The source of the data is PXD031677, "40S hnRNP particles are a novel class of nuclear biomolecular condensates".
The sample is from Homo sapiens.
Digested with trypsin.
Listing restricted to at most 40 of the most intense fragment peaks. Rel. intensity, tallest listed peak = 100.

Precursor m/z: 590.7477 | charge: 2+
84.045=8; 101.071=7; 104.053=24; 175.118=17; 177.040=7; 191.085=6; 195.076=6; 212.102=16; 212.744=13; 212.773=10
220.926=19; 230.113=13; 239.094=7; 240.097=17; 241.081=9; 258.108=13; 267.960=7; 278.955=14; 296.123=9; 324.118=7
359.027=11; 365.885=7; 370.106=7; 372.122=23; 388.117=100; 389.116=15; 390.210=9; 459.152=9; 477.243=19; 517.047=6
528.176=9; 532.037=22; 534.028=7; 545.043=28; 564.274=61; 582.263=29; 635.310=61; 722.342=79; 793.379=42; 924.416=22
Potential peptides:
* (pyro)-QEM(ox)ASASSSQR 0.99
Modified residues: cyclisation to pyroglutamate on the N-terminus and oxidation on M3
Calculated mass: 1179.4826 Da
Precursor mass error: -1.5 ppm
Explained intensity: 62%
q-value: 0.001
Precursor neutral mass: 1179.481 Da
Order taken from the database: Q1-E2, S9-Q10
Identified fragments:
175.118 → y1
390.210 → y3
477.243 → y4
564.274 → y5
635.310 → y6
722.342 → y7
793.379 → y8
241.081 → b2
388.117 → b3
459.152 → b4
324.118 → b3-CH4SO
370.106 → b3-H2O
528.176 → b5-H2O
84.045 → a1
212.102 → int. ASA-H2O
230.113 → int. ASA
101.071 → immonium Q
104.053 → immonium M